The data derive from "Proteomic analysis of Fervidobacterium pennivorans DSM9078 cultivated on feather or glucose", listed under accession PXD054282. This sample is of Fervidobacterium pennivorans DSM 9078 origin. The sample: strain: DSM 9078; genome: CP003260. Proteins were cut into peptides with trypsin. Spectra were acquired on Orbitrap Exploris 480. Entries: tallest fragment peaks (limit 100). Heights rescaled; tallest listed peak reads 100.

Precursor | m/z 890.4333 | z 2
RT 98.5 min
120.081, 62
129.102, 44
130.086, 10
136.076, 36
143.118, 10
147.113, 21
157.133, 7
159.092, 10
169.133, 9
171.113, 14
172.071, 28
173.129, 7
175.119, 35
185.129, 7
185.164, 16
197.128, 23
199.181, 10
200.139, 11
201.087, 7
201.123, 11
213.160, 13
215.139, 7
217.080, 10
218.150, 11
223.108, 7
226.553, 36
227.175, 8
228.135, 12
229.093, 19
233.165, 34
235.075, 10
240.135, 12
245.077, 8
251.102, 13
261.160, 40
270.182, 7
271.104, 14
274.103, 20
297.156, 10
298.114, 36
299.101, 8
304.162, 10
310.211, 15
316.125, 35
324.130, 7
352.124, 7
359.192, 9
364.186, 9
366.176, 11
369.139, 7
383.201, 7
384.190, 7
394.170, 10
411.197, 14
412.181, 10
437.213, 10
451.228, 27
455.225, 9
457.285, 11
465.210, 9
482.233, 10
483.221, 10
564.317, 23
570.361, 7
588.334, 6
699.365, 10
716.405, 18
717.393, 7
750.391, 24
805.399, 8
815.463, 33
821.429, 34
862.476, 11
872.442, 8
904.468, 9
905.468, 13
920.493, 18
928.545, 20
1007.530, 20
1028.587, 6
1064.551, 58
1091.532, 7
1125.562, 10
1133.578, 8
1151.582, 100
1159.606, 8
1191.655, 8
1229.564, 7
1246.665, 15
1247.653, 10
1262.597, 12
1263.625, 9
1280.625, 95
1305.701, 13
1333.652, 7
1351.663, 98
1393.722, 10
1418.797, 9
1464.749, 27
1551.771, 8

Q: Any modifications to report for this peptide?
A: No modification to report.

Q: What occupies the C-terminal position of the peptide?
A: Arginine (R).

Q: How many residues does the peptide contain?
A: The peptide is 17 residues long.

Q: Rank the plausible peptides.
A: NGGSLAESGSVAWIFER 0.99

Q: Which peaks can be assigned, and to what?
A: {"y1": 175.119, "y2": 304.162, "y3": 451.228, "y4": 564.317, "y5": 750.391, "y6": 821.429, "y7": 920.493, "y8": 1007.530, "y9": 1064.551, "y10": 1151.582, "y11": 1280.625, "y12": 1351.663, "y13": 1464.749, "y14": 1551.771, "b2": 172.071, "b3": 229.093, "b4": 316.125, "y10-H2O": 1133.578, "y12-H2O": 1333.652, "b4-H2O": 298.114, "b4-NH3": 299.101, "b5-H2O": 411.197, "b5-NH3": 412.181, "b6-H2O": 482.233, "b6-NH3": 483.221, "VA-CO internal": 143.118, "LA-CO internal": 157.133, "VA internal": 171.113, "SL-CO internal": 173.129, "LA internal": 185.129, "AE internal": 201.087, "SL internal": 201.123, "ES internal": 217.080, "IF-CO internal": 233.165, "IF internal": 261.160, "ESG internal": 274.103, "imm F": 120.081, "imm W": 159.092}

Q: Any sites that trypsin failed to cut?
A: Missed cleavages: none.